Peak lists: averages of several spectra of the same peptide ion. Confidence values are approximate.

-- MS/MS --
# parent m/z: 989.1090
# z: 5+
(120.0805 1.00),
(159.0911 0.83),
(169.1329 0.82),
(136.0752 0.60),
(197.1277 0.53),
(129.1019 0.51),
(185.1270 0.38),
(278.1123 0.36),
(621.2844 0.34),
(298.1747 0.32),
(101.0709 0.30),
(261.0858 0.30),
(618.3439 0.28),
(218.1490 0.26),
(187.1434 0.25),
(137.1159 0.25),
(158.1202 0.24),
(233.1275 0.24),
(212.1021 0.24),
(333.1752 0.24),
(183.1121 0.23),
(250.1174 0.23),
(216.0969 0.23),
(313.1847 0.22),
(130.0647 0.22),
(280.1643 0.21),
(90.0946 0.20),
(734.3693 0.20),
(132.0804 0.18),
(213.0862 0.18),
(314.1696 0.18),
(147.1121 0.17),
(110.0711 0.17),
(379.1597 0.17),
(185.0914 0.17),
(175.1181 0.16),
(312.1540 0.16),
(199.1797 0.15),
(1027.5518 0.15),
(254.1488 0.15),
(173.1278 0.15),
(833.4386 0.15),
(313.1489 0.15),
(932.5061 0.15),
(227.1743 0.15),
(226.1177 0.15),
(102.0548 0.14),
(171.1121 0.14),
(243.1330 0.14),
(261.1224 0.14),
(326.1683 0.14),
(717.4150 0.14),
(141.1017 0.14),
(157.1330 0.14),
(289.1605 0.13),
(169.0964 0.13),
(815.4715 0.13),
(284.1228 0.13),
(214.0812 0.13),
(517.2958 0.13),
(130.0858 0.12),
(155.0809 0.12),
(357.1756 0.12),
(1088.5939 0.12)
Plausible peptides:
1. LDPVTLEVTQAIHN(deam)DLKPFGATINN(deam)TTQTLWFGNTVNSAVTAIDAK [outside chance]
2. LDPVTLEVTQAIHN(deam)DLKPFGATIN(deam)NTTQTLWFGNTVNSAVTAIDAK [outside chance]
3. LDPVTLEVTQAIHNDLKPFGATIN(deam)N(deam)TTQTLWFGNTVNSAVTAIDAK [outside chance]
4. LDPVTLEVTQAIHN(deam)DLKPFGATINNTTQTLWFGN(deam)TVNSAVTAIDAK [outside chance]
Positional isomers that this scan does not fully resolve.
Annotation for the first candidate: y1 = 147.1121; y2 = 218.1490; y3 = 333.1752; y5 = 517.2958; y6 = 618.3439; y7 = 717.4150; y11 = 1088.5939; b3 = 326.1683; y1-H2O = 129.1019; y1-NH3 = 130.0858; a3 = 298.1747; int(DPV) = 312.1540; int(QAI) = 313.1847; Imm-Q = 101.0709; Imm-E = 102.0548; Imm-H = 110.0711; Imm-F = 120.0805; Imm-W = 159.0911

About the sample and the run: This sample is of Escherichia coli origin. For these spectra the fragmentation method was HCD.